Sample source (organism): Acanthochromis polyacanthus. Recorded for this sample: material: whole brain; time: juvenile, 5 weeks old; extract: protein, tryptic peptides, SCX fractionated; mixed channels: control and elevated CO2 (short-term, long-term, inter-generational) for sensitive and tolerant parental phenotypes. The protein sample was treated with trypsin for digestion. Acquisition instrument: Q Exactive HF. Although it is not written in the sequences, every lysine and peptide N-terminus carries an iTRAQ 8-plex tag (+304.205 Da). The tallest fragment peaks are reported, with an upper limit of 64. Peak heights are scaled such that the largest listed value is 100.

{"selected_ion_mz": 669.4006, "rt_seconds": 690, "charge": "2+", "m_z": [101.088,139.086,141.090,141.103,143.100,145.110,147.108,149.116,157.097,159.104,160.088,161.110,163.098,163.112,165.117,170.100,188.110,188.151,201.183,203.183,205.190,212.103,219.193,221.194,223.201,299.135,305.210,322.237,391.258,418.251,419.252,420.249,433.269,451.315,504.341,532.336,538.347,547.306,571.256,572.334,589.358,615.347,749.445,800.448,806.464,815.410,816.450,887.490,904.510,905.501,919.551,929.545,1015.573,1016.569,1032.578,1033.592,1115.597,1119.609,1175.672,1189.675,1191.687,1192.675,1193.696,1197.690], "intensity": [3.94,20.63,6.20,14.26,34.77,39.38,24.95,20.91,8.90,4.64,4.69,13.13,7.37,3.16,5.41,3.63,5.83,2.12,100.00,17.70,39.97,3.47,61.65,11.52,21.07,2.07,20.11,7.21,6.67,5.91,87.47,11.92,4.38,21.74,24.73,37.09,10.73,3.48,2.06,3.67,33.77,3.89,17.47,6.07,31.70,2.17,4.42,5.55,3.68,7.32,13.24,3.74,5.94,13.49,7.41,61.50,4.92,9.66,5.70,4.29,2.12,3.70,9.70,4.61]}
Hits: {"NLGPNSK": "very high, 99%"}
Mods: only the fixed ones
Calculated monoisotopic mass: 1336.7924 Da
Precursor error: -4.3 ppm
Share of listed intensity explained: 32%
Bond coverage: 5 of 6
Annotation: 299.14: internal-PNS, 305.21: cleaved tag, 391.26: a1, 419.25: b1, 451.32: y1, 504.34: a2, 532.34: b2, 538.35: y2, 572.33: b3-NH3, 589.36: b3, 749.45: y4, 800.45: b5, 806.46: y5, 887.49: b6, 919.55: y6